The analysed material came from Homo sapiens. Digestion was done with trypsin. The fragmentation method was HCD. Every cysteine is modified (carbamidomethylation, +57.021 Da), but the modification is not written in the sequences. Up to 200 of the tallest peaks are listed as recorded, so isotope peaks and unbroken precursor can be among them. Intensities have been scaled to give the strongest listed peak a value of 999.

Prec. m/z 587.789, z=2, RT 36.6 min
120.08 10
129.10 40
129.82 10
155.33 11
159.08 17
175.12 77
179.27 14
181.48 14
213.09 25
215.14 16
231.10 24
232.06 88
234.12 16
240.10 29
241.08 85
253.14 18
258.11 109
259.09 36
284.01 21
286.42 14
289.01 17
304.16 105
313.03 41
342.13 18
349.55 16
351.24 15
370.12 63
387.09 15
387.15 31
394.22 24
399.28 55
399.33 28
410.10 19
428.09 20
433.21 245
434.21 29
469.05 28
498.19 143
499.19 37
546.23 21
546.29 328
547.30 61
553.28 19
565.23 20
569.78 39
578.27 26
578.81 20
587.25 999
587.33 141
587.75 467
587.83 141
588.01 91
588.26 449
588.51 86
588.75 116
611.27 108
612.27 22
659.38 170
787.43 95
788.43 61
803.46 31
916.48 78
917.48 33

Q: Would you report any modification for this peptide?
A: Yes, it carries deamidation on Q7.

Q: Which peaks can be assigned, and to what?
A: 175.12 (y1) | 231.10 (a2) | 240.10 (int EQ-H2O) | 241.08 (b2-H2O) | 258.11 (int EQ) | 259.09 (b2) | 304.16 (y2) | 370.12 (b3-H2O) | 387.15 (int EEQ) | 394.22 (y6 2+) | 433.21 (y3) | 434.21 (y3 M+1) | 498.19 (b4-H2O) | 546.29 (y4) | 547.30 (y4 M+1) | 611.27 (b5-H2O) | 612.27 (b5-H2O M+1) | 659.38 (y5) | 787.43 (y6) | 788.43 (y6 M+1) | 916.48 (y7) | 917.48 (y7 M+1)

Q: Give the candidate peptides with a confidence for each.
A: EEEQLLQ[Deamidated]ER
How sure: 99%